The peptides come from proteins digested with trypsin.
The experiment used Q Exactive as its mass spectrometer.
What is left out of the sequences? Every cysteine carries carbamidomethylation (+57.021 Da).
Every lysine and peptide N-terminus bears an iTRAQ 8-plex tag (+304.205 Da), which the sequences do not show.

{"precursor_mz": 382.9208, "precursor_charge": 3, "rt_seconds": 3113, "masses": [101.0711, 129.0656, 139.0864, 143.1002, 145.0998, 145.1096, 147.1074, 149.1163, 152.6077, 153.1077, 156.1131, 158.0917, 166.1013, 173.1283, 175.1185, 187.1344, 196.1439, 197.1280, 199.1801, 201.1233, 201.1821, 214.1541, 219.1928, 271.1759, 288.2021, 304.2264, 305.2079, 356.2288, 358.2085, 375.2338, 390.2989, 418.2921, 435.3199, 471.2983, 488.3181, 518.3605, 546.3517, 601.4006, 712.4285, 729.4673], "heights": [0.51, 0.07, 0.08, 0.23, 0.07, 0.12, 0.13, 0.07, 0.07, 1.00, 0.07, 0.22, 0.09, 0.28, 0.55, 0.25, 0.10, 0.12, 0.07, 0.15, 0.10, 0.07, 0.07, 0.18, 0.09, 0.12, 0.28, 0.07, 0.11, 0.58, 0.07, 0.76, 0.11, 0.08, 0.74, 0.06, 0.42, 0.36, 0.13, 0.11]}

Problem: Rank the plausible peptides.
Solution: LQILSLR (99%)

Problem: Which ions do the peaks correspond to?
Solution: imm Q at 101.0711, y1-NH3 at 158.0917, int(LS-CO) at 173.1283, y1 at 175.1185, int(LS) at 201.1233, y2-NH3 at 271.1759, y2 at 288.2021, y6-H2O 2+ at 356.2288, y3-NH3 at 358.2085, y3 at 375.2338, a1 at 390.2989, b1 at 418.2921, y4 at 488.3181, a2 at 518.3605, b2 at 546.3517, y5 at 601.4006, y6-NH3 at 712.4285

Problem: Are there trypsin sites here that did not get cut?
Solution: Count: 0.

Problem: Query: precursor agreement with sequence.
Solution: The calculated value is m/z 382.9219, and the resulting error is -2.9 ppm.